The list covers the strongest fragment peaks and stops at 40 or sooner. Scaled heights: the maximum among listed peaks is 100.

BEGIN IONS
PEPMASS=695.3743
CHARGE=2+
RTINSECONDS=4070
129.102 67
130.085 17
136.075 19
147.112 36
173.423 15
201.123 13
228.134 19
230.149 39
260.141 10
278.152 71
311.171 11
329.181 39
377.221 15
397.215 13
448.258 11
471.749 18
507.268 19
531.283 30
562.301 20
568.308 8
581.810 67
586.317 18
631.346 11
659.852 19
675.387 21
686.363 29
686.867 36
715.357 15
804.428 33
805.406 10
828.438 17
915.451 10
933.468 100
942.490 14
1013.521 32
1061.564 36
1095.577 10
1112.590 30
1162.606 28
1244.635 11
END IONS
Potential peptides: {"AGVTKEEINAVMK": "99%"}
Calculated monoisotopic mass: 1388.7334 Da; Precursor error: +0.5 ppm; Explained intensity: 94%; Cleavages seen: 12 of 12; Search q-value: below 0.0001; Protein: Glyceraldehyde 3-phosphate dehydrogenase domain protein (CLOSTASPAR_02116, C0CYN9); Protein positions: 177-189; Species: [Clostridium] asparagiforme; Stretches of unproven order: none
Labelled peaks:
147.11 → y(1)+
278.15 → y(2)+
377.22 → y(3)+
448.26 → y(4)+
562.30 → y(5)+
675.39 → y(6)+
804.43 → y(7)+
933.47 → y(8)+
1061.56 → y(9)+
531.28 → y(9)++
1162.61 → y(10)+
581.81 → y(10)++
631.35 → y(11)++
659.85 → y(12)++
228.13 → b(3)+
329.18 → b(4)+
586.32 → b(6)+
715.36 → b(7)+
828.44 → b(8)+
942.49 → b(9)+
471.75 → b(9)++
1013.52 → b(10)+
507.27 → b(10)++
1112.59 → b(11)+
129.10 → y(1)-H2O+
130.09 → y(1)-NH3+
260.14 → y(2)-H2O+
915.45 → y(8)-H2O+
1244.64 → y(11)-NH3+
311.17 → b(4)-H2O+
568.31 → b(6)-H2O+
1095.58 → b(11)-NH3+
686.36 → precursor-H2O++
686.87 → precursor-NH3++
201.12 → int. VT
230.15 → int. TK

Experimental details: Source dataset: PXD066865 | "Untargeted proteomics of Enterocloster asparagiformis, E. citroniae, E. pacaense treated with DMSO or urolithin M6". Protein cleavage by trypsin. The experiment used Orbitrap Fusion as its mass spectrometer.